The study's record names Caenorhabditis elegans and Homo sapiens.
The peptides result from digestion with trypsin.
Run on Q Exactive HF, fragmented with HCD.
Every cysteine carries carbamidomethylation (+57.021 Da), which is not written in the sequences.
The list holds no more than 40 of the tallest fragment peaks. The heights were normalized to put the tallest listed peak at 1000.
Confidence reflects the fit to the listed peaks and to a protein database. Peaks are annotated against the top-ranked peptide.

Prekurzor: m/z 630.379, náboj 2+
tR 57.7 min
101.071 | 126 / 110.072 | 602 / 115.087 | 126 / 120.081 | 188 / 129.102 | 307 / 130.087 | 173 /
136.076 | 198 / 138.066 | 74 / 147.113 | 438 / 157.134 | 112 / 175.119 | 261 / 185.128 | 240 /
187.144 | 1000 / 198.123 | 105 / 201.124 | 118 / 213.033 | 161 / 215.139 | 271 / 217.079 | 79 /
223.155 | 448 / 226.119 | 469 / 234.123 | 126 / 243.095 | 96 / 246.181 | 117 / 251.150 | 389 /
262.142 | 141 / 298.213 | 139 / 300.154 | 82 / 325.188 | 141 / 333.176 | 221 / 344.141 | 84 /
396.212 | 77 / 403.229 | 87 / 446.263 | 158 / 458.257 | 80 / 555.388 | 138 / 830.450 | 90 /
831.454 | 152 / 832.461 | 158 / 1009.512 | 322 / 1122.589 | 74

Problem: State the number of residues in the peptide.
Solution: Peptide length = 12 residues.

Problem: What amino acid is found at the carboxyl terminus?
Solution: That is lysine (K).

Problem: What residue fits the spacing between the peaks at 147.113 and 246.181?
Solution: Gap of 99.068 observed, consistent with residue mass 99.068 for valine (V).

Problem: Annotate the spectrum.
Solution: y_1 at 147.113; y_2 at 246.181; y_5 at 555.388; b_2 at 226.119; b_3 at 325.188; b_9²⁺ at 458.257; y_1-H2O at 129.102; y_1-NH3 at 130.087; a_2 at 198.123; immonium Q at 101.071; immonium H at 110.072

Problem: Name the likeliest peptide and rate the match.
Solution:
1) PQVAAHTPLVVK (99%)

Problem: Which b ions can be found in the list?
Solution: b2, b3 and b9.

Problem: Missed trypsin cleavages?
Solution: No.

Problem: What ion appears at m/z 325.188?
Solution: The signal at m/z 325.188 corresponds to b_3, namely the first 3 residues (PQV), charge 1+.

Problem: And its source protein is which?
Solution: Probable glutamine--tRNA ligase (qars-1, O62431, Caenorhabditis elegans), residues 60 to 71.